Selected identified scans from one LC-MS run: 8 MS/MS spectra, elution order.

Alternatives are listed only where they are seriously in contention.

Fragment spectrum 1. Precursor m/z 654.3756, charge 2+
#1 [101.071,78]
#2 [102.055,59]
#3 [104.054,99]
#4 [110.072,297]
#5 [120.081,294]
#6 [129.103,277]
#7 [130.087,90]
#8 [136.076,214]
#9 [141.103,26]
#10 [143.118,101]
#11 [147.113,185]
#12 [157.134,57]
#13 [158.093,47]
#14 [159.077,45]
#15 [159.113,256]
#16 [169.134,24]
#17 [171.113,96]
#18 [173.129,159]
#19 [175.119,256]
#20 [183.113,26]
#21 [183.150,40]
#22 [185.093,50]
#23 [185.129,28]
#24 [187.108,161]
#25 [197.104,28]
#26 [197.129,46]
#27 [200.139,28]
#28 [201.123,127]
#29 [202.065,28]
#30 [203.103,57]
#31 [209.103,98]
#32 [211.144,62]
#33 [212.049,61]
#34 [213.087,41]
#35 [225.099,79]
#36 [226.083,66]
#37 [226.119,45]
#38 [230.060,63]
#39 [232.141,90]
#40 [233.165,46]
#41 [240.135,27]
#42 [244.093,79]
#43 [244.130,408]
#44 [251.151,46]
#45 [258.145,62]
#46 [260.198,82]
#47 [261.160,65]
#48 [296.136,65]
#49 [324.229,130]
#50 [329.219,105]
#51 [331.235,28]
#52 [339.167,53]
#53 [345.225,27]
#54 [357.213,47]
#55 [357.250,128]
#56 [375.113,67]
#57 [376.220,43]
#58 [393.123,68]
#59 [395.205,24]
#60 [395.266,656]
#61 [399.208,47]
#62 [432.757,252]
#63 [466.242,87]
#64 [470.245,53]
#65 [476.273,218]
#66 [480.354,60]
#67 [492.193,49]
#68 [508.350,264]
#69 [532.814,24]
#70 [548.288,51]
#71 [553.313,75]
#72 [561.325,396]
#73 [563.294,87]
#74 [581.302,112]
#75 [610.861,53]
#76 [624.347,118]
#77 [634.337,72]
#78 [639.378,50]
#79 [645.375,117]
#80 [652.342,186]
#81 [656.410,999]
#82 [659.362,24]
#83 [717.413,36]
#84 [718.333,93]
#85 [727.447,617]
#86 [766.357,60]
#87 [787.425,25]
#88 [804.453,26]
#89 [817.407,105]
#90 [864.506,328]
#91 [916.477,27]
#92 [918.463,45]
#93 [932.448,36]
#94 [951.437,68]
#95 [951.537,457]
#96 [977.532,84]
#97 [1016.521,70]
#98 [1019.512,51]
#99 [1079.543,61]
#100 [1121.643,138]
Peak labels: H immonium = 110.072, int. GL-CO = 143.118, y1-NH3 = 158.093, a2 = 159.113, int. GL = 171.113, int. LS-CO = 173.129, y1 = 175.119, int. LS-H2O = 183.113, b2 = 187.108, int. SH-CO = 197.104, int. LS = 201.123, int. HA = 209.103, int. SH = 225.099, b3-H2O = 226.119, y2 = 232.141, int. GLS-H2O = 240.135, b3 = 244.130, int. GLS = 258.145, int. SHA = 296.136, a4 = 329.219, y3 = 345.225, b4 = 357.213, int. GLSH = 395.205, y8^2 = 432.757, y9^2 = 476.273, y10^2 = 532.814, a6 = 553.313, y11^2 = 561.325, b6-H2O = 563.294, b6 = 581.302, y12^2 = 610.861, a7 = 624.347, b7-H2O = 634.337, y6-NH3 = 639.378, precursor-H2O^2 = 645.375, b7 = 652.342, y6 = 656.410, y7 = 727.447, y8 = 864.506, y9 = 951.537, y11 = 1121.643
Sequence: SVGLSHAPTLLGR
Estimated probability: 99%
Elemental formula: C57H98N18O17 | Calculated monoisotopic mass: 1306.7357 Da | Mass error: +0.7 ppm | Explained intensity: 58%

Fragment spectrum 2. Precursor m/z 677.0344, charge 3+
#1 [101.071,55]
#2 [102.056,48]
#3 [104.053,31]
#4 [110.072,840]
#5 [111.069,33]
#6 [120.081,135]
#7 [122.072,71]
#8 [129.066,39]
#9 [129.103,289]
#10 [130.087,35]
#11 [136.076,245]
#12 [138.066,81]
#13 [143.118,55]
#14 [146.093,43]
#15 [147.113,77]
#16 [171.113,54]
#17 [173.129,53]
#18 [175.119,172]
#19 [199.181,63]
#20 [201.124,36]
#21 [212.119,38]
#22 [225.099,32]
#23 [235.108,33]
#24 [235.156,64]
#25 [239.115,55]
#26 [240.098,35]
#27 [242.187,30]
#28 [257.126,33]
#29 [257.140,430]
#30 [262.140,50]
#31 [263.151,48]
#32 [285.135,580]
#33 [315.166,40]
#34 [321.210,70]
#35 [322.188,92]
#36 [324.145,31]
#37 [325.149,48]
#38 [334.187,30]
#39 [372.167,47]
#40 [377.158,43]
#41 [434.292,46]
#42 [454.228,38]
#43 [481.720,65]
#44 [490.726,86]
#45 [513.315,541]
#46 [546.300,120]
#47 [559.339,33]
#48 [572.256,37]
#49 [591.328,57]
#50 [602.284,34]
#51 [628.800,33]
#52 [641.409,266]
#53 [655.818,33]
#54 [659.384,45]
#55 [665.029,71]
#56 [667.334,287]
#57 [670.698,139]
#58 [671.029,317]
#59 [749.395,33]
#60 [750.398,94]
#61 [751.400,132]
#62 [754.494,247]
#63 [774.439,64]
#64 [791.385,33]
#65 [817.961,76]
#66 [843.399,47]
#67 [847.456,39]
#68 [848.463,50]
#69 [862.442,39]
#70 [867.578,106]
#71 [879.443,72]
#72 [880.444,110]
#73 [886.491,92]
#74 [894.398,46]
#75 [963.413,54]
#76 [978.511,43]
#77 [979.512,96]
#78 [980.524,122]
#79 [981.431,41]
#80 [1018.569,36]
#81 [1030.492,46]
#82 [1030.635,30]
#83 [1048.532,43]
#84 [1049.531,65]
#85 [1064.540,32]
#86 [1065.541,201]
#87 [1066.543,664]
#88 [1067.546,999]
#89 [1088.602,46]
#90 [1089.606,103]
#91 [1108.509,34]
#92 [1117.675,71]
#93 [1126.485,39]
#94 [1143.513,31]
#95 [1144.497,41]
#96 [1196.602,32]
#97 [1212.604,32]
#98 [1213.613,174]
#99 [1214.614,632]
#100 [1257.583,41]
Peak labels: a1 = 101.071, E immonium = 102.056, H immonium = 110.072, Y immonium = 136.076, y1 = 175.119, b2-H2O = 239.115, b2-NH3 = 240.098, b2 = 257.126, y5^2 = 321.210, b3-NH3 = 377.158, y7^2 = 434.292, b9-H2O^2 = 490.726, y4 = 513.315, y9^2 = 559.339, b10-H2O^2 = 572.256, y15^3 = 591.328, b11-H2O^2 = 628.800, y5 = 641.409, precursor-H2O^3 = 670.698, precursor-NH3^3 = 671.029, b13-H2O^2 = 749.395, y6 = 754.494, y13^2 = 774.439, y14^2 = 817.961, y7 = 867.578, y15^2 = 886.491, b8-NH3 = 894.398, b9-NH3 = 981.431, y8 = 1030.635, y9 = 1117.675, b10-H2O = 1143.513, b10-NH3 = 1144.497, b11-NH3 = 1257.583
Sequence: QQHSSTLESYLIKPIQR picked at isotope +1
Estimated probability: 90%
Elemental formula: C89H146N26O28 | Calculated monoisotopic mass: 2027.0800 Da | Explained intensity: 35%

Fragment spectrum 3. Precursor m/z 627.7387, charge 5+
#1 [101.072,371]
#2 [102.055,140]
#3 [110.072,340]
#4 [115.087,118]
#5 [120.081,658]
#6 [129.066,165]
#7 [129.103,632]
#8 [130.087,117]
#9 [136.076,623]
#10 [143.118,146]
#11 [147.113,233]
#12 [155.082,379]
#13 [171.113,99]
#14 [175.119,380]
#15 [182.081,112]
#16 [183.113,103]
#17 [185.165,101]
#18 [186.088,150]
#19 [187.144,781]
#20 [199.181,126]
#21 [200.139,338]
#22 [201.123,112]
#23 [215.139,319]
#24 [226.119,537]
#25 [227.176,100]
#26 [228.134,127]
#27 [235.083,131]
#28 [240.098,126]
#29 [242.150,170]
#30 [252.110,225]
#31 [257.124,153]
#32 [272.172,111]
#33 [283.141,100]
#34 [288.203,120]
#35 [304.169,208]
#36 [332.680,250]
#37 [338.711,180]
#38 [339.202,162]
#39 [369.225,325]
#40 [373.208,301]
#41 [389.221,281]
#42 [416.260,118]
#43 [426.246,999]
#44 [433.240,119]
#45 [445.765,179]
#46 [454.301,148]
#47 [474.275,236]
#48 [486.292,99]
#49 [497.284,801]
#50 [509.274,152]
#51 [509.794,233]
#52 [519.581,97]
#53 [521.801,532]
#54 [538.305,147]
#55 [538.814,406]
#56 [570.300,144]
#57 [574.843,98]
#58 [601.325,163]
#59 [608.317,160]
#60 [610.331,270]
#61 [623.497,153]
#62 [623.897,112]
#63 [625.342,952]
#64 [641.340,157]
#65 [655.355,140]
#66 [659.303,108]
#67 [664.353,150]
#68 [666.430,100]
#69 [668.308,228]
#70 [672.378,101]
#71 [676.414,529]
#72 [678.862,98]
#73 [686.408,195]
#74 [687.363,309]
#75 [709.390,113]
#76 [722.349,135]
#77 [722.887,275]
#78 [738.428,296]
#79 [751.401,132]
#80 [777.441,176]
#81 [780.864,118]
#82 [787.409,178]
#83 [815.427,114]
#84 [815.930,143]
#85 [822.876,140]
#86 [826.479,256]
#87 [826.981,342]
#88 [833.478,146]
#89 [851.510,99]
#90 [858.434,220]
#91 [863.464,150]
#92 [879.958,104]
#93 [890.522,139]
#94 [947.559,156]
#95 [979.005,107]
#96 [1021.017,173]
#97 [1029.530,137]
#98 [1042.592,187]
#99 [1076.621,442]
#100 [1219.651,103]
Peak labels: a1 = 101.072, E immonium = 102.055, H immonium = 110.072, int. GA = 129.066, int. LG-CO = 143.118, int. GP = 155.082, int. LG = 171.113, y1 = 175.119, int. GQ = 186.088, int. LL-CO = 199.181, int. PGA = 226.119, int. LL = 227.176, int. LQ = 242.150, int. QQ = 257.124, y2 = 272.172, int. GPGA = 283.141, b5^2 = 332.680, int. PGAL = 339.202, y3 = 369.225, b6^2 = 389.221, y4 = 426.246, b7^2 = 445.765, b8^2 = 474.275, y5 = 497.284, b9^2 = 509.794, b10^2 = 538.305, y11^2 = 538.814, b12-H2O^2 = 601.325, y6-NH3 = 608.317, b12^2 = 610.331, y6 = 625.342, b5 = 664.353, b14-NH3^2 = 678.862, b14^2 = 687.363, b15^2 = 722.887, y7 = 738.428, b16^2 = 751.401, b6 = 777.441, b17^2 = 815.427, b17^2 isotope = 815.930, y8 = 851.510, b7 = 890.522, b20^2 = 979.005, b21-NH3^2 = 1021.017, b21^2 = 1029.530, y11 = 1076.621, b12 = 1219.651
Sequence: QRHELLLGAGSGPGAGQQQATPGALLQAGPPR picked at isotope +1
Estimated probability: 90%
Elemental formula: C134H221N45O42 | Calculated monoisotopic mass: 3132.6541 Da | Explained intensity: 51%

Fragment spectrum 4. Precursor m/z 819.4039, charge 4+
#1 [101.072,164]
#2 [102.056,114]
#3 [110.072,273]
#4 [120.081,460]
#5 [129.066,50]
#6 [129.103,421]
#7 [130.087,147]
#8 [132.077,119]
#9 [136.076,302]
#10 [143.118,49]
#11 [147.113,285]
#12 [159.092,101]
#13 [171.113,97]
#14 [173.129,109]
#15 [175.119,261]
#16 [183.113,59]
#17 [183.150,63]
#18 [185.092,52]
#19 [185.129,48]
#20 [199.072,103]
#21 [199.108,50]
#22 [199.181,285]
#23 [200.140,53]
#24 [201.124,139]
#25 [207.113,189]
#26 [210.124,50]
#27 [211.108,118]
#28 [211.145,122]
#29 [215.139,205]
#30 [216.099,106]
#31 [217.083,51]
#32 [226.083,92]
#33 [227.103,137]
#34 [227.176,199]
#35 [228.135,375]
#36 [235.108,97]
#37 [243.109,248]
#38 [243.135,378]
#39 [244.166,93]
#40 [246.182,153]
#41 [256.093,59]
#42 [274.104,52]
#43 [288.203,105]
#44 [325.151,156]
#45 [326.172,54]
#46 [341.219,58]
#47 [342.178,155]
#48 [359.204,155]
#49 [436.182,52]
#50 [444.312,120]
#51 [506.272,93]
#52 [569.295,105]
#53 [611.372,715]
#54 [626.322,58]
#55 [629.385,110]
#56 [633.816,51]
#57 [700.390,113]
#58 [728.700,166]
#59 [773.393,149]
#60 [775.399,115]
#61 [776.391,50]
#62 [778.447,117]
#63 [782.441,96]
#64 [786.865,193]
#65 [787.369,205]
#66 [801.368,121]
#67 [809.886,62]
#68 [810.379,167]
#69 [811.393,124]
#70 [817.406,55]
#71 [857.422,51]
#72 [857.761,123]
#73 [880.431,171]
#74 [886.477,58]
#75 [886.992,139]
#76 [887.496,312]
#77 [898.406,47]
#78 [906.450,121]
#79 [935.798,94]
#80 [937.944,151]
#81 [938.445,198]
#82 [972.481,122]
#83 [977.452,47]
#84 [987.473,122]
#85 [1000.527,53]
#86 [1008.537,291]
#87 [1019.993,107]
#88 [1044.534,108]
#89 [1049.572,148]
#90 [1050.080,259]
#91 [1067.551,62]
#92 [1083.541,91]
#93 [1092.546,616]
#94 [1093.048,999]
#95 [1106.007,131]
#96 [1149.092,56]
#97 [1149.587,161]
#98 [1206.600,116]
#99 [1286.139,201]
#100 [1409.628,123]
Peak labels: Q immonium = 101.072, E immonium = 102.056, H immonium = 110.072, F immonium = 120.081, y1-H2O = 129.103, y1-NH3 = 130.087, y1 = 147.113, a2 = 200.140, b2-H2O = 210.124, b2-NH3 = 211.108, b2 = 228.135, y2 = 246.182, int. GTD-H2O = 256.093, int. GTD = 274.104, b3-NH3 = 325.151, int. DLP = 326.172, b3 = 342.178, y9^2 = 569.295, y5 = 626.322, y10^2 = 633.816, y18^3 = 728.700, y6 = 773.393, b15-H2O^2 = 817.406, y22^3 = 857.422, y22^3 isotope = 857.761, y14^2 = 880.431, y7 = 886.477, y23^3 = 906.450, y15^2 = 937.944, y15^2 isotope = 938.445, y16^2 = 987.473, y8 = 1000.527, y18-H2O^2 = 1083.541, y18^2 = 1092.546, y18^2 isotope = 1093.048, y19^2 = 1149.092, y19^2 isotope = 1149.587, y20^2 = 1206.600
Sequence: LNNQSFGTDLPLVDHQVEEHNIFHNEVK picked at isotope +1
Estimated probability: 90%
Elemental formula: C144H217N41O47 | Calculated monoisotopic mass: 3272.5851 Da | Explained intensity: 44%

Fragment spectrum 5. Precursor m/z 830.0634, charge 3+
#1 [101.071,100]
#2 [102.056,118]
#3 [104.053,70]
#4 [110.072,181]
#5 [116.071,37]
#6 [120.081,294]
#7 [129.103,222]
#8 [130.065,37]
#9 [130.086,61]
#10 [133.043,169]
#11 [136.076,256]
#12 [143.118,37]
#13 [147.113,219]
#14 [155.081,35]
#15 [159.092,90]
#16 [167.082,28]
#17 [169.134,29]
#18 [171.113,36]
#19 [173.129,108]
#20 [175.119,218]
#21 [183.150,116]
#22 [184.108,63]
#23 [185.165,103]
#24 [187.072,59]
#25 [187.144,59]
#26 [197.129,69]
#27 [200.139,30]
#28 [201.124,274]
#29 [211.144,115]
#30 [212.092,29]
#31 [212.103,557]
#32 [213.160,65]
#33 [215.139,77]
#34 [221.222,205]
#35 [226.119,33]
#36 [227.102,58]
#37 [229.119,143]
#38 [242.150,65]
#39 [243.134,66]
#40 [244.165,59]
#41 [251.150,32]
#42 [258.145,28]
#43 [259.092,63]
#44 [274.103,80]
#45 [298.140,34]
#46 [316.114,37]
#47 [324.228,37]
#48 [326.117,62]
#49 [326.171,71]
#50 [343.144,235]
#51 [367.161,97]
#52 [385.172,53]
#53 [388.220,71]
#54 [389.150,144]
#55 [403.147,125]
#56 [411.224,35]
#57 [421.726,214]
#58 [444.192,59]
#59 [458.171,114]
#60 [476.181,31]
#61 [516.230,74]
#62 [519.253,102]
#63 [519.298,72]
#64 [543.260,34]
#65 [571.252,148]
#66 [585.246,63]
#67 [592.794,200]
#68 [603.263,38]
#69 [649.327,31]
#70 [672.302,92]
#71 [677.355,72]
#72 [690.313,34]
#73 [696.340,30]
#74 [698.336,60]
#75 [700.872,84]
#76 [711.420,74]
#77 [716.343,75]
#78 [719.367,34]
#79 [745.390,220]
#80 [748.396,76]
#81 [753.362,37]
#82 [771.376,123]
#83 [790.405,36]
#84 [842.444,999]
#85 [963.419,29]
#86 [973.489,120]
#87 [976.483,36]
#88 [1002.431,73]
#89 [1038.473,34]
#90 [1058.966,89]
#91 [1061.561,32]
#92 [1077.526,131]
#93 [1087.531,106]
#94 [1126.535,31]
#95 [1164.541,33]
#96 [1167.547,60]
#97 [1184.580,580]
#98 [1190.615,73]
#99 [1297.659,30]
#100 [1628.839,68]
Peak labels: Q immonium = 101.071, E immonium = 102.056, M immonium = 104.053, y1-H2O = 129.103, y1-NH3 = 130.086, C(cam) immonium = 133.043, y1 = 147.113, a2 = 201.124, b2 = 229.119, int. SGE = 274.103, int. GEE = 316.114, int. PNM = 343.144, b3 = 389.150, int. SGEE = 403.147, y7^2 = 421.726, b4-H2O = 458.171, b4 = 476.181, y4 = 519.298, b5-H2O = 571.252, y10^2 = 592.794, b6-H2O = 672.302, b6 = 690.313, int. PPEMQL = 696.340, y6 = 745.390, b7-H2O = 771.376, y7 = 842.444, y8 = 973.489, y9 = 1087.531, y10-NH3 = 1167.547, y10 = 1184.580, y11 = 1297.659
Sequence: DLC(+57.02)SITVSGEEIPNMPPEMQLK
Estimated probability: 99%
Elemental formula: C105H174N26O37S3 | Calculated monoisotopic mass: 2487.1695 Da | Mass error: -0.5 ppm | Explained intensity: 49%

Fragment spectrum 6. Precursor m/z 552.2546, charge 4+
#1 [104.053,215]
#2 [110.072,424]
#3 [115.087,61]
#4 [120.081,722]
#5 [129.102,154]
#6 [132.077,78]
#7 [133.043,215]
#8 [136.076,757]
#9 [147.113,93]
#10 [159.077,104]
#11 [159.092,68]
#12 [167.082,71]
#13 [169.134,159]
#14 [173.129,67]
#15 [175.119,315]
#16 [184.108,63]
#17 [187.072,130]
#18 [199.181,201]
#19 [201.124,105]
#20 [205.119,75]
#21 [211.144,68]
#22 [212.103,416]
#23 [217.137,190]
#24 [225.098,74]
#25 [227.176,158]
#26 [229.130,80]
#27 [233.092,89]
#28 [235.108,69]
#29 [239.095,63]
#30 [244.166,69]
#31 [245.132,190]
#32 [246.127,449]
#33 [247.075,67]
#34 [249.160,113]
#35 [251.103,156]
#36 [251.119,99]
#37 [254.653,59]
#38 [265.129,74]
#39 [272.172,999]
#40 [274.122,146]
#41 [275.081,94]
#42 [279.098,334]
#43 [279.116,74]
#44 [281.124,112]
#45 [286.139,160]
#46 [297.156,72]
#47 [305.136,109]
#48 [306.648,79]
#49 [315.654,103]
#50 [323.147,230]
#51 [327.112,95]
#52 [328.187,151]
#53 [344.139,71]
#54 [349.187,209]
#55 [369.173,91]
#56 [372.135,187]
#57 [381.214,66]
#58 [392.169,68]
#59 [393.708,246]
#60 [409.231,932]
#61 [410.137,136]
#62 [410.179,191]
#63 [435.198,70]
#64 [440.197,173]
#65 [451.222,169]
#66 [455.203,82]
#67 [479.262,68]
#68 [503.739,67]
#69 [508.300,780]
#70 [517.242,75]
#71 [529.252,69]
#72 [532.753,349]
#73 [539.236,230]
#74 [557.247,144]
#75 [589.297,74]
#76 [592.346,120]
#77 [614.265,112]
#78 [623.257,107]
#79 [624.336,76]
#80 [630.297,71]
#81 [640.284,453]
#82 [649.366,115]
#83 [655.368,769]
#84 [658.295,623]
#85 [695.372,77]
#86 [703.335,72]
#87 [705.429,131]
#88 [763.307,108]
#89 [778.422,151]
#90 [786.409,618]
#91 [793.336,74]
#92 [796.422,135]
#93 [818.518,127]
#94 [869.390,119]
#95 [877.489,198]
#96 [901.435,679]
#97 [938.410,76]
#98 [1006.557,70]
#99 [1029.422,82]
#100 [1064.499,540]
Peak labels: M immonium = 104.053, H immonium = 110.072, F immonium = 120.081, C(cam) immonium = 133.043, Y immonium = 136.076, y1 = 175.119, int. PN-CO = 184.108, y3^2 = 205.119, int. PN = 212.103, int. HS = 225.098, int. SF = 235.108, int. C(+57.02)I-CO = 246.127, int. DM = 247.075, int. YD-CO = 251.103, int. MF-CO = 251.119, y4^2 = 254.653, y2 = 272.172, int. C(+57.02)I = 274.122, int. NC(+57.02) = 275.081, int. YD = 279.098, int. MF = 279.116, b3-H2O = 305.136, b3 = 323.147, y5^2 = 328.187, b7-H2O^2 = 369.173, int. PNC(+57.02) = 372.135, b4-H2O = 392.169, y6^2 = 393.708, y3 = 409.231, int. YDM = 410.137, b4 = 410.179, b8^2 = 435.198, y7^2 = 451.222, y4 = 508.300, a5 = 529.252, y8^2 = 532.753, b5-H2O = 539.236, b5 = 557.247, y9^2 = 589.297, a6 = 630.297, b6-H2O = 640.284, y5 = 655.368, b6 = 658.295, int. PNC(+57.02)IYD = 763.307, y6 = 786.409, b8 = 869.390, y7 = 901.435, b9 = 1029.422, y8 = 1064.499
Sequence: ANHSFTPNC(+57.02)IYDMFVHPR
Estimated probability: 99%
Elemental formula: C98H140N28O27S2 | Calculated monoisotopic mass: 2204.9884 Da | Mass error: +0.4 ppm | Explained intensity: 72%

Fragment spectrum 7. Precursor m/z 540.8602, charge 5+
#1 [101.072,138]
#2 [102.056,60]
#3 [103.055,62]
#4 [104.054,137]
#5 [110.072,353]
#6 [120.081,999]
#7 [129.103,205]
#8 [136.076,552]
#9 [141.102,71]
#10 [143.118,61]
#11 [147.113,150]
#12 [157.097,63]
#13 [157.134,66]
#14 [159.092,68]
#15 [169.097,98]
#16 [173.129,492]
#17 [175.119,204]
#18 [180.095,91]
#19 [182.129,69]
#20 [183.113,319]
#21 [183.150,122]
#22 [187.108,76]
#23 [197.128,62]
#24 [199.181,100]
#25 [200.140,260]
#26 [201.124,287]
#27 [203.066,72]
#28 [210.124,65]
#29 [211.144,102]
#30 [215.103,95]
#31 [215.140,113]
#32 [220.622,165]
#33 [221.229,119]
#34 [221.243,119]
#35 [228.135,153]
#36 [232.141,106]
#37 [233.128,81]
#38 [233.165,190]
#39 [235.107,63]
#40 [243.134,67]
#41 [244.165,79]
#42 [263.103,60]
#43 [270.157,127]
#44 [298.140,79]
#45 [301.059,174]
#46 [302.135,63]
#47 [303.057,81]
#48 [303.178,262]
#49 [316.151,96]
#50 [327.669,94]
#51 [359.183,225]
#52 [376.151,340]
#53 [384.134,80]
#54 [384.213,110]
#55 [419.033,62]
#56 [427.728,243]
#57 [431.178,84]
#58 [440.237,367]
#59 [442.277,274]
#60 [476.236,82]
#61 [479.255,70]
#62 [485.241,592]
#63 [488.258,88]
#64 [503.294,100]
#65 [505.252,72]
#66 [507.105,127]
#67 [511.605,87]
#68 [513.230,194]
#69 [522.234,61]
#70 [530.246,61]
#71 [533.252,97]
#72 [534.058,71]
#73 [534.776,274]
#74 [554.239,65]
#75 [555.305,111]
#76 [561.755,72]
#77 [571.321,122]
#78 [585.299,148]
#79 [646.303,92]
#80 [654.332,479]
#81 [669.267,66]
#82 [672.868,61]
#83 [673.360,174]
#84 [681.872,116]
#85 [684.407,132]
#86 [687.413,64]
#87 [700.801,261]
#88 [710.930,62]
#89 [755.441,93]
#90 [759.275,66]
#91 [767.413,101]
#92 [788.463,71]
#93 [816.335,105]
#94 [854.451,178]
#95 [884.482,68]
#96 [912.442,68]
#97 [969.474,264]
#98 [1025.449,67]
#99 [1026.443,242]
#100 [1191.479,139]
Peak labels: a1 = 101.072, M immonium = 104.054, H immonium = 110.072, F immonium = 120.081, Y immonium = 136.076, int. TV-CO = 173.129, y1 = 175.119, int. TV-H2O = 183.113, int. VD-CO = 187.108, int. LT-H2O = 197.128, a2 = 200.140, int. TV = 201.124, int. DS = 203.066, b2-H2O = 210.124, int. VD = 215.103, int. LT = 215.140, y4^2 = 220.622, b2 = 228.135, y2 = 232.141, int. FD-CO = 235.107, int. FD = 263.103, y5^2 = 270.157, int. TVD-H2O = 298.140, int. VDS = 302.135, y3 = 303.178, int. TVD = 316.151, y6^2 = 327.669, int. DPY = 376.151, int. HMD = 384.134, y7^2 = 384.213, y8^2 = 427.728, int. DSLD = 431.178, y4 = 440.237, y9-H2O^2 = 476.236, y9^2 = 485.241, b9-H2O^2 = 513.230, b9^2 = 522.234, y10^2 = 534.776, b10-H2O^2 = 561.755, y11^2 = 585.299, y6 = 654.332, b12-H2O^2 = 700.801, y7 = 767.413, y8 = 854.451, y9 = 969.474, b9-H2O = 1025.449, b9-NH3 = 1026.443
Sequence: QVFDGLHMDPYDLTVDSLDVHAGR
Estimated probability: 99%
Elemental formula: C118H178N32O39S | Calculated monoisotopic mass: 2699.2650 Da | Mass error: -0.1 ppm | Explained intensity: 65%

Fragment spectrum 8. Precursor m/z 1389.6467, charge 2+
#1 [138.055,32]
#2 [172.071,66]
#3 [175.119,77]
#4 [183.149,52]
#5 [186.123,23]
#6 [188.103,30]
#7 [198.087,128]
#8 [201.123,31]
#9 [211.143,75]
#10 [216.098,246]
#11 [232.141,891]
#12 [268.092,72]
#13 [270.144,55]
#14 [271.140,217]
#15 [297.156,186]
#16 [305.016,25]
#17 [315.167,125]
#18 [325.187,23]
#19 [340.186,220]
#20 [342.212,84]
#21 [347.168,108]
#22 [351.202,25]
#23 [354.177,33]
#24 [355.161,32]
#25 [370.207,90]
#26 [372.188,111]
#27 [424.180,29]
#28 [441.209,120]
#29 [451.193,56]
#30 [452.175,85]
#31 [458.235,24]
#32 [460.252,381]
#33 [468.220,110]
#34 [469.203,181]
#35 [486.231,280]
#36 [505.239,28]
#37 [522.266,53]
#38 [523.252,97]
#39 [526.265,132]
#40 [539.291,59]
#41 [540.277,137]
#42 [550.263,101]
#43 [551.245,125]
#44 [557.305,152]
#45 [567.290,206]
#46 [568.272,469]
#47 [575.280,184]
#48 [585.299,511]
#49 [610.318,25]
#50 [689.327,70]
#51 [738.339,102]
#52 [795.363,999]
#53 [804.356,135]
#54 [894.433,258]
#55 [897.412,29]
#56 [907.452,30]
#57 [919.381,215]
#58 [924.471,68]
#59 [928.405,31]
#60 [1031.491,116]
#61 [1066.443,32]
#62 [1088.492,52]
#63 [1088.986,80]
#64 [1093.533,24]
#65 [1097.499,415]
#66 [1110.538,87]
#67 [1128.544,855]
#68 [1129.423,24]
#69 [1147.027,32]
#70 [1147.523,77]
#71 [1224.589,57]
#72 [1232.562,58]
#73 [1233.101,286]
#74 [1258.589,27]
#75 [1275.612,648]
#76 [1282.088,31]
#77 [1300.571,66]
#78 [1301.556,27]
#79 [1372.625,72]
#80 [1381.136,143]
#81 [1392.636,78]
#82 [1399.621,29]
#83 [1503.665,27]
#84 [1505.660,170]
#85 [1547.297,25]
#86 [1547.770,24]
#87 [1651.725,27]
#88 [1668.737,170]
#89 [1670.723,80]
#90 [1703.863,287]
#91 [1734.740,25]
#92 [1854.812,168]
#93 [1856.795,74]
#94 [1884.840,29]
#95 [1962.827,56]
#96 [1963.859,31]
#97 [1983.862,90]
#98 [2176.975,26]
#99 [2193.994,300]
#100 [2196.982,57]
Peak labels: int. GN = 172.071, y1 = 175.119, int. PL-CO = 183.149, a2 = 188.103, b2-H2O = 198.087, int. TV = 201.123, int. PL = 211.143, b2 = 216.098, y2 = 232.141, int. VGN = 271.140, b3-H2O = 297.156, b3 = 315.167, int. PLE = 340.186, y3 = 347.168, b4-H2O = 354.177, b4-NH3 = 355.161, int. VGNV = 370.207, b4 = 372.188, a5 = 458.235, y4 = 460.252, b5-H2O = 468.220, b5-NH3 = 469.203, b5 = 486.231, int. PLEW = 526.265, a6 = 557.305, b6-H2O = 567.290, b6-NH3 = 568.272, y5 = 575.280, b6 = 585.299, int. PLEWY = 689.327, y6 = 738.339, y7 = 795.363, int. PLEWYD = 804.356, y8 = 894.433, b9-NH3 = 907.452, b9 = 924.471, y9 = 1031.491, y18-H2O^2 = 1088.492, y18-NH3^2 = 1088.986, b10-NH3 = 1093.533, y18^2 = 1097.499, y10 = 1128.544, y19^2 = 1147.027, y19^2 isotope = 1147.523, y21^2 = 1232.562, y11-NH3 = 1258.589, y11 = 1275.612, y22^2 = 1282.088, y12-H2O = 1372.625, precursor-NH3^2 = 1381.136, b13 = 1503.665, y13 = 1505.660, y14 = 1668.737, y15 = 1854.812, b16 = 1884.840, y16 = 1983.862, y18-NH3 = 2176.975, y18 = 2193.994
Sequence: NTVGNVPLEWYDDFPHVGYDLDGR
Estimated probability: 99%
Elemental formula: C126H176N32O40 | Calculated monoisotopic mass: 2777.2722 Da | Mass error: +2.4 ppm | Explained intensity: 79%

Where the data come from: The sample comes from Homo sapiens. The sample: material: bladder tissue; method: LC-MS/MS, Q Exactive HF. The digest was prepared with trypsin. Peptide fragmentation: HCD.